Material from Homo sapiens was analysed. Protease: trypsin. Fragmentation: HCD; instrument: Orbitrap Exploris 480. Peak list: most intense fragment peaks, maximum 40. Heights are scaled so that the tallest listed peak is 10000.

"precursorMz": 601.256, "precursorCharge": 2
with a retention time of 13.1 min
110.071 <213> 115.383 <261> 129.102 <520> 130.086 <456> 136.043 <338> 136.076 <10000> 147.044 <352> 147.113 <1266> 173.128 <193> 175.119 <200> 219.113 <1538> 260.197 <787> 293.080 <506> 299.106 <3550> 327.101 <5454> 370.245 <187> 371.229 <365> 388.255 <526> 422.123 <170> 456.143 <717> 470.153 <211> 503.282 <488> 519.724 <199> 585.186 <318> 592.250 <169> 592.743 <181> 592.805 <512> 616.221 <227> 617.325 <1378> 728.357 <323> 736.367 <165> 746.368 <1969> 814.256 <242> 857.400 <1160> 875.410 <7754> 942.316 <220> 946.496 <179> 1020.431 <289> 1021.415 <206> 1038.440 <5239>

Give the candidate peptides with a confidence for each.
  YM[Dioxidation]EENDQLK: 90%

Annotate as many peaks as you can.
[(147.113, "y1"), (260.197, "y2"), (388.255, "y3"), (503.282, "y4"), (617.325, "y5"), (746.368, "y6"), (875.410, "y7"), (1038.440, "y8"), (519.724, "y8++"), (327.101, "b2"), (456.143, "b3"), (585.186, "b4"), (814.256, "b6"), (942.316, "b7"), (129.102, "y1-H2O"), (130.086, "y1-NH3"), (370.245, "y3-H2O"), (371.229, "y3-NH3"), (728.357, "y6-H2O"), (857.400, "y7-H2O"), (1020.431, "y8-H2O"), (1021.415, "y8-NH3"), (299.106, "a2"), (592.250, "precursor-H2O++"), (592.743, "precursor-NH3++"), (293.080, "internal-M[Dioxidation]E"), (422.123, "internal-M[Dioxidation]EE"), (136.076, "imm Y")]

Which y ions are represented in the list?
y1, y2, y3, y4, y5, y6, y7 and y8.